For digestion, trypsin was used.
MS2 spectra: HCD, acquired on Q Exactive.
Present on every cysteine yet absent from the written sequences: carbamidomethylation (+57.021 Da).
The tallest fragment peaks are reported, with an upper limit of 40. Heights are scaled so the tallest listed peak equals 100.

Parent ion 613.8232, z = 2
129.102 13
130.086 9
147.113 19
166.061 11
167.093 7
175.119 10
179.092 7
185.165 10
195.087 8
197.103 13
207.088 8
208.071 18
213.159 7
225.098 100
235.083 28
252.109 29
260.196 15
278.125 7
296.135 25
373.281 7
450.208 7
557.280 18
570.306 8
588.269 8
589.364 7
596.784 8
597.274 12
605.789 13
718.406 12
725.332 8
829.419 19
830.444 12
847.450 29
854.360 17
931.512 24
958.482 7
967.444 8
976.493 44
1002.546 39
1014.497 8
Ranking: none found
Precursor neutral mass: 1225.632 Da